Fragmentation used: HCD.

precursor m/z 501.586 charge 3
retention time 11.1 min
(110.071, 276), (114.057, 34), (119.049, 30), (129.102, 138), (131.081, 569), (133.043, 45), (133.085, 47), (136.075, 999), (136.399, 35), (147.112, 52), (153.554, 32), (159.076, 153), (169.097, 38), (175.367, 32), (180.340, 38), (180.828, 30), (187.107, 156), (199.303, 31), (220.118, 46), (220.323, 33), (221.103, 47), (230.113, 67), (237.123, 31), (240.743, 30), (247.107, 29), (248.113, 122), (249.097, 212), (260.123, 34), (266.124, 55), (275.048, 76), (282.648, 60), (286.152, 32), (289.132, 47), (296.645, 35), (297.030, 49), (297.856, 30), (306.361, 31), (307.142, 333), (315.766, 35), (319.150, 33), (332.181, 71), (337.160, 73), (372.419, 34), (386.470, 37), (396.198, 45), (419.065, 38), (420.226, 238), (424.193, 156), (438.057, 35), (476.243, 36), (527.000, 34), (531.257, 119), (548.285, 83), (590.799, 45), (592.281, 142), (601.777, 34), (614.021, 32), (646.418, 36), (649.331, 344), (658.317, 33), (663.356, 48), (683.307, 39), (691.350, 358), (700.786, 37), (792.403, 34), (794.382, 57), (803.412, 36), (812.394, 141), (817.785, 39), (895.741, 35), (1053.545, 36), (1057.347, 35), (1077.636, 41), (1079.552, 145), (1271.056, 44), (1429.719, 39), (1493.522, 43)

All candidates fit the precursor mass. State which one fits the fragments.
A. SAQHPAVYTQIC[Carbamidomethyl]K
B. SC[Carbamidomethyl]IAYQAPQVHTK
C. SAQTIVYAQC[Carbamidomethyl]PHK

A fits best. b and y ions matched in the spectrum: 12 for A, 1 for B and 2 for C.

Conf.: near certain
Fragment annotation:
  147.112 y1
  307.142 y2
  420.226 y3
  548.285 y4
  649.331 y5
  812.394 y6
  1079.552 y9
  159.076 b2
  424.193 b4
  592.281 b6
  296.645 b6²⁺
  691.350 b7
  129.102 y1-H2O
  289.132 y2-H2O
  531.257 y4-NH3
  794.382 y6-H2O
  131.081 a2
  396.198 a4
  663.356 a7
  169.097 int PA
  230.113 int TQ
  266.124 int QH
  337.160 int AQH
  110.071 H immonium
  133.043 C(cam) immonium
  136.075 Y immonium